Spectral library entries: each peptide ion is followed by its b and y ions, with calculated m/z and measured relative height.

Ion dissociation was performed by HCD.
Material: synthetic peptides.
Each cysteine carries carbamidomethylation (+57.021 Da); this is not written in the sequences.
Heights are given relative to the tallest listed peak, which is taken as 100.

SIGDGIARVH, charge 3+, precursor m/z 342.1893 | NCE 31
<pre>
482.283 | 100 <y4+>
156.077 | 38 <y1+>
652.389 | 38 <y6+>
326.698 | 26 <y6++>
412.722 | 12 <y8++>
595.367 | 12 <y5+>
411.246 | 11 <y3+>
384.212 | 10 <y7++>
201.123 | 8 <b2+>
255.145 | 6 <y2+>
298.187 | 6 <y5++>
824.437 | 5 <y8+>
241.645 | 4 <y4++>
767.416 | 2 <y7+>
</pre>

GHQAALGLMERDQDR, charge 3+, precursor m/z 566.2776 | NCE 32
<pre>
751.873 | 100 <y13++>
687.843 | 68 <y12++>
195.088 | 63 <b2+>
652.325 | 23 <y11++>
175.119 | 16 <y1+>
323.146 | 14 <b3+>
418.204 | 12 <y3+>
560.264 | 10 <y9++>
616.806 | 9 <y10++>
394.183 | 4 <b4+>
345.170 | 3 <y5++>
465.220 | 3 <b5+>
533.231 | 2 <y4+>
635.326 | 2 <b7+>
578.305 | 1 <b6+>
689.333 | 1 <y5+>
748.410 | 1 <b8+>
</pre>

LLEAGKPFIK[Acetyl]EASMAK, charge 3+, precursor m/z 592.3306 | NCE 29
<pre>
774.908 | 100 <y14++>
1163.613 | 80 <y10+>
710.387 | 41 <y13++>
227.175 | 38 <b2+>
831.450 | 24 <y15++>
582.310 | 23 <y10++>
674.868 | 17 <y12++>
806.408 | 14 <y7+>
636.302 | 11 <y6+>
507.260 | 8 <y5+>
147.113 | 6 <y1+>
218.150 | 6 <y2+>
646.358 | 6 <y11++>
919.492 | 6 <y8+>
356.218 | 5 <b3+>
436.222 | 5 <y4+>
1066.560 | 4 <y9+>
349.190 | 2 <y3+>
403.707 | 2 <y7++>
427.255 | 1 <b4+>
</pre>

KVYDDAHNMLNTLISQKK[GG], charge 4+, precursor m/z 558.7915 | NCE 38
<pre>
472.217 | 100 <b8++>
604.341 | 80 <y4+>
537.737 | 67 <b9++>
389.251 | 60 <y2+>
717.425 | 55 <y5+>
651.301 | 42 <b11++>
594.279 | 36 <b10++>
261.156 | 20 <y1+>
415.196 | 16 <b7++>
701.825 | 16 <b12++>
1074.467 | 16 <b9+>
506.261 | 9 <b4+>
517.309 | 9 <y3+>
829.384 | 9 <b7+>
621.288 | 8 <b5+>
228.171 | 7 <b2+>
692.325 | 7 <b6+>
943.427 | 7 <b8+>
1187.551 | 6 <b10+>
391.234 | 4 <b3+>
931.557 | 4 <y7+>
359.216 | 3 <y5++>
302.674 | 2 <y4++>
468.219 | 2 <b12+++>
</pre>

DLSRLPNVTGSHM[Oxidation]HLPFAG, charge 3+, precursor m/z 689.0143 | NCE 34
<pre>
781.381 | 100 <b14++>
391.198 | 56 <y4+>
837.923 | 42 <b15++>
712.851 | 41 <b13++>
796.431 | 37 <b7+>
639.333 | 23 <b12++>
585.336 | 18 <b5+>
147.076 | 17 <y2+>
294.145 | 14 <y3+>
895.500 | 13 <b8+>
472.251 | 10 <b4+>
229.118 | 9 <b2+>
448.253 | 9 <b8++>
398.719 | 8 <b7++>
1140.601 | 7 <b11+>
498.777 | 6 <b9++>
504.282 | 5 <y5+>
341.698 | 4 <b6++>
996.547 | 4 <b9+>
1277.660 | 4 <b12+>
641.341 | 3 <y6+>
1053.569 | 3 <b10+>
293.171 | 2 <b5++>
535.248 | 2 <y10++>
959.983 | 2 <b17++>
1069.488 | 2 <y10+>
1424.695 | 2 <b13+>
527.288 | 1 <b10++>
570.804 | 1 <b11++>
682.388 | 1 <b6+>
</pre>

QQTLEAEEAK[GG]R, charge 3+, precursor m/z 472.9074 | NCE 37
<pre>
617.337 | 100 <y4+>
488.294 | 83 <y3+>
746.379 | 43 <y5+>
175.119 | 39 <y1+>
817.416 | 33 <y6+>
417.257 | 31 <y2+>
409.212 | 22 <y6++>
600.299 | 17 <b5+>
257.124 | 16 <b2+>
946.459 | 16 <y7+>
471.256 | 15 <b4+>
358.172 | 13 <b3+>
671.336 | 10 <b6+>
800.378 | 4 <b7+>
244.651 | 1 <y3++>
1059.543 | 1 <y8+>
</pre>

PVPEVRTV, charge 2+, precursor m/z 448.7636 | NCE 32
<pre>
700.399 | 100 <y6+>
350.703 | 34 <y6++>
474.303 | 26 <y4+>
603.346 | 16 <y5+>
197.128 | 15 <b2+>
799.467 | 3 <y7+>
375.235 | 2 <y3+>
</pre>

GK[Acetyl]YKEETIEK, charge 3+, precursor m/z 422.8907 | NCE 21
<pre>
520.269 | 100 <y8++>
228.134 | 23 <b2+>
748.372 | 15 <y6+>
490.287 | 14 <y4+>
438.737 | 10 <y7++>
147.113 | 8 <y1+>
276.155 | 6 <y2+>
389.239 | 6 <y3+>
560.780 | 6 <b9++>
619.330 | 6 <y5+>
324.671 | 5 <b5++>
389.193 | 5 <b6++>
648.335 | 5 <b5+>
878.425 | 4 <b7+>
260.150 | 3 <b4++>
391.198 | 3 <b3+>
245.647 | 2 <y4++>
605.322 | 2 <y9++>
777.378 | 2 <b6+>
439.716 | 1 <b7++>
876.467 | 1 <y7+>
</pre>

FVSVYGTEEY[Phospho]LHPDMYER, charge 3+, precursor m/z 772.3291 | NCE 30
<pre>
810.345 | 100 <y6+>
941.871 | 62 <y14++>
860.340 | 44 <y13++>
947.404 | 39 <y7+>
247.144 | 36 <b2+>
1034.922 | 31 <y16++>
334.176 | 22 <b3+>
598.265 | 14 <y4+>
831.829 | 13 <y12++>
991.406 | 13 <y15++>
1060.488 | 13 <y8+>
175.119 | 11 <y1+>
716.784 | 8 <y10++>
652.263 | 7 <y9++>
713.292 | 7 <y5+>
1303.518 | 6 <y9+>
</pre>

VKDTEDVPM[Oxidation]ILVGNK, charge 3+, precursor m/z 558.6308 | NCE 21
<pre>
444.255 | 100 <y8++>
787.383 | 34 <b7+>
887.502 | 14 <y8+>
688.315 | 13 <b6+>
417.246 | 11 <y4+>
530.330 | 10 <y5+>
516.239 | 9 <b9++>
643.414 | 8 <y6+>
318.177 | 6 <y3+>
394.195 | 5 <b7++>
572.781 | 5 <b10++>
573.288 | 5 <b5+>
629.323 | 5 <b11++>
790.449 | 4 <y7+>
442.722 | 3 <b8++>
1031.471 | 3 <b9+>
344.661 | 2 <b6++>
493.789 | 2 <y9++>
615.824 | 2 <y11++>
678.858 | 2 <b12++>
228.171 | 1 <b2+>
265.668 | 1 <y5++>
1144.555 | 1 <b10+>
</pre>

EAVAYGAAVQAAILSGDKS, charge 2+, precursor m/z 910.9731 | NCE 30
<pre>
201.087 | 100 <b2+>
1287.690 | 98 <y14+>
300.155 | 95 <b3+>
606.309 | 69 <y6+>
493.225 | 61 <y5+>
989.526 | 58 <y10+>
371.193 | 56 <b4+>
1088.595 | 54 <y11+>
1159.632 | 54 <y12+>
1450.754 | 49 <y15+>
861.468 | 40 <y9+>
719.393 | 39 <y7+>
790.430 | 37 <y8+>
1230.669 | 29 <y13+>
406.193 | 25 <y4+>
733.352 | 24 <b8+>
662.314 | 23 <b7+>
1521.791 | 19 <y16+>
534.256 | 16 <b5+>
234.145 | 14 <y2+>
591.277 | 13 <b6+>
832.420 | 12 <b9+>
1031.516 | 8 <b11+>
349.172 | 5 <y3+>
</pre>

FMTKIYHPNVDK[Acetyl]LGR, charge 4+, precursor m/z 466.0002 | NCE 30
<pre>
232.140 | 100 <y2+>
345.224 | 60 <y3+>
673.832 | 23 <b11++>
566.784 | 22 <b9++>
921.465 | 17 <b7+>
515.330 | 15 <y4+>
175.119 | 10 <y1+>
279.116 | 10 <b2+>
616.318 | 8 <b10++>
630.357 | 8 <y5+>
758.884 | 8 <b12++>
258.169 | 6 <y4++>
311.175 | 4 <b5++>
470.764 | 4 <y8++>
621.343 | 4 <b5+>
173.116 | 3 <y3++>
414.219 | 3 <y10+++>
461.236 | 3 <b7++>
784.406 | 3 <b6+>
380.164 | 2 <b3+>
677.367 | 1 <y11++>
729.425 | 1 <y6+>
741.415 | 1 <y12++>
843.468 | 1 <y7+>
940.521 | 1 <y8+>
</pre>